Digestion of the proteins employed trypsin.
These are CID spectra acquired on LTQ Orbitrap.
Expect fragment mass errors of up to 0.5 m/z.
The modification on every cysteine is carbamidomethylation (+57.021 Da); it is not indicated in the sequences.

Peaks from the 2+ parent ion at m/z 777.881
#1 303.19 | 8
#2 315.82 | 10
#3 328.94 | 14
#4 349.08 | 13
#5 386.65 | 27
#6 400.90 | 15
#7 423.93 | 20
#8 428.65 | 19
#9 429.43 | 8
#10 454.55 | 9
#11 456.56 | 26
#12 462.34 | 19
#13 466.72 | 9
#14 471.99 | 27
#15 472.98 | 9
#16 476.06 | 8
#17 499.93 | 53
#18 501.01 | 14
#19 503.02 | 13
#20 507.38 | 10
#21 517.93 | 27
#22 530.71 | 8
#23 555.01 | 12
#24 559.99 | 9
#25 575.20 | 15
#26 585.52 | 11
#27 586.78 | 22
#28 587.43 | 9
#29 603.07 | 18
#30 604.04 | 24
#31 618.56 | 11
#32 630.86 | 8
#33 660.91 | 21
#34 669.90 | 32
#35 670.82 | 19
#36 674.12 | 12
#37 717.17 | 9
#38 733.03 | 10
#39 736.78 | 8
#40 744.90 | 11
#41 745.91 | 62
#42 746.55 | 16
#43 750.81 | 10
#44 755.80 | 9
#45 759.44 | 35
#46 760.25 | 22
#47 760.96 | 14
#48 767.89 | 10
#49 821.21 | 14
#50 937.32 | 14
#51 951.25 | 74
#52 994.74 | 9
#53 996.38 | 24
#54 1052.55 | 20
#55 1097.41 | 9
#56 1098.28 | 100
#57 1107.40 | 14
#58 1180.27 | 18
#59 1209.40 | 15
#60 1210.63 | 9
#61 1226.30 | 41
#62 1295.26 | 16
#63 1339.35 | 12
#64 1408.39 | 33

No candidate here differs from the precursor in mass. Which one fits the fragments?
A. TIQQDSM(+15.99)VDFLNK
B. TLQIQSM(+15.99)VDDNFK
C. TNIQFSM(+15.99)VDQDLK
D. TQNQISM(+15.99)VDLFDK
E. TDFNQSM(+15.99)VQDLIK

The peptide is TNIQFSM(+15.99)VDQDLK (C).

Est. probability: 99%
Ions assigned:
1098.28	y9
951.25	y8
1226.30	y10
1408.39	b12
669.90	y11++
604.04	b5
1180.27	b10
1295.26	b11
937.32	b8
328.94	b3
821.21	b7-NH3
503.02	y4
1339.35	y11
674.12	b6-NH3
717.17	y6
476.06	y8++